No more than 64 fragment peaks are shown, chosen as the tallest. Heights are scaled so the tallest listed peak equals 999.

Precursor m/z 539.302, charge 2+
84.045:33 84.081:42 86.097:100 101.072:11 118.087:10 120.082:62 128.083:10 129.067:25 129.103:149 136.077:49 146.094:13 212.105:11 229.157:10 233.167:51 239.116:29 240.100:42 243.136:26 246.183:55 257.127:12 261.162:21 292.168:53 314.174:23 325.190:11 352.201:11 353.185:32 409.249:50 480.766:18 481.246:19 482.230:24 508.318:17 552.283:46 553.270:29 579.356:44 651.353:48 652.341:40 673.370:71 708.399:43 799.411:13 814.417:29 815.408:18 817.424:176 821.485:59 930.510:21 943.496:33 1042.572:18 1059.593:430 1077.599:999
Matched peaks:
| m/z | ion |
|---|---|
| 118.09 | y1 +V |
| 246.18 | y2 +K |
| 409.25 | y3 +Y |
| 508.32 | y4 +V |
| 579.36 | y5 +A |
| 708.40 | y6 +E |
| 821.49 | y7 +L |
| 257.13 | b2 +QQ |
| 480.77 | b8(2+) |
| 229.16 | y2-NH3 |
| 239.12 | b2-H2O |
| 240.10 | b2-NH3 |
| 352.20 | b3-H2O |
| 353.19 | b3-NH3 |
| 481.25 | b4-H2O |
| 482.23 | b4-NH3 |
| 552.28 | b5-H2O |
| 553.27 | b5-NH3 |
| 651.35 | b6-H2O |
| 652.34 | b6-NH3 |
| 814.42 | b7-H2O |
| 815.41 | b7-NH3 |
| 943.50 | b8-NH3 |
| 101.07 | a1 |
| 1077.60 | precursor |
| 314.17 | int(LEA) |
| 84.05 | immonium E-H2O |
| 84.08 | immonium K-NH3 |
| 86.10 | immonium L/I |
| 136.08 | immonium Y |
Assignment: QQLEAVYKV, confident, 99%
Modifications: none | Chemical formula: C49H80N12O15 | Monoisotopic mass: 1076.5866 Da | Share of listed intensity explained: 63% | Source protein: Activating transcription factor 7-interacting protein 1 (ATF7IP, Q6VMQ6) | Order not fixed by the main ion series: none

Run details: Sample species: Homo sapiens. Conditions of this sample: run type: fraction series; strain: SK-N-MC expressing HLA-A*02:01; material: cells; health: Ewing sarcoma; treatment: untreated; extract: HLA class I peptides (bb7.2 immunoprecipitation); fraction: 7. The peptides were not produced by a protease digestion step. Data were collected on Orbitrap Fusion.